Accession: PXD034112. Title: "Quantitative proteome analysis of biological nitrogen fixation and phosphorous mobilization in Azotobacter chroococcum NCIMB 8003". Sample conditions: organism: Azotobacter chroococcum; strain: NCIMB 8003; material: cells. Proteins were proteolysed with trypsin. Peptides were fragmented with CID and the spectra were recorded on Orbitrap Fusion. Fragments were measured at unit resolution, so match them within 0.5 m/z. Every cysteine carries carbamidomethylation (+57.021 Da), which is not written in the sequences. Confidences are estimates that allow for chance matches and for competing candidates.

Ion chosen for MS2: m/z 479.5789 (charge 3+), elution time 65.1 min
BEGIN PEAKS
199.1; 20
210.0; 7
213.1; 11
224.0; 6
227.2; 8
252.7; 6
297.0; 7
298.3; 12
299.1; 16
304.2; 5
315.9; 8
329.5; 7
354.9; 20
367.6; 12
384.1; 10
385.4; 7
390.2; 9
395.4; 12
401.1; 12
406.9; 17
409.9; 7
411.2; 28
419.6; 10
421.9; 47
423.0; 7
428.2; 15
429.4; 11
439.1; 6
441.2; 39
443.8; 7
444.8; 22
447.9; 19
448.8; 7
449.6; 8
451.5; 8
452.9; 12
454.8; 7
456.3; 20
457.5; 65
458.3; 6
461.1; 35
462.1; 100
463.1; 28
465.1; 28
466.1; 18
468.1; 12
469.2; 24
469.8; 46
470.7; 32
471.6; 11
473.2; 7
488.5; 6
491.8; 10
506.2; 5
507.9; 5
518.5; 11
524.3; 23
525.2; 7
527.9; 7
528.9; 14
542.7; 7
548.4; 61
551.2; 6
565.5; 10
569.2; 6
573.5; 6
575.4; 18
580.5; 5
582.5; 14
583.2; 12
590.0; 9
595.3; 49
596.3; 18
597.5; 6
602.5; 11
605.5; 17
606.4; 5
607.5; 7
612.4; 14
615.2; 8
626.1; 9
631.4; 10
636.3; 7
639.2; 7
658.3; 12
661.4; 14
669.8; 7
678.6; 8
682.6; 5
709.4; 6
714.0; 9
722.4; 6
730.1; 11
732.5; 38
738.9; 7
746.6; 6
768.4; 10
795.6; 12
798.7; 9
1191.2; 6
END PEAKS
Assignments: y4 524.3, y5 +A 595.3, y6(2+) +L 354.9, y7(2+) +A 390.2, y12(2+) 626.1, b7 658.3, b9(2+) +AL 421.9, b10(2+) +A 457.5, b6-H2O 569.2, y4 M+1 525.2
Putative peptide: ADEASLAALADYAR
Conf.: probable, 90%
Modified residues: none; Molecular formula: C61H97N17O23; Calculated monoisotopic mass: 1435.6943 Da; Intensity explained: 17%; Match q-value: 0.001; Residues the ladder does not order: A1-D2, E3-A7, D11-R14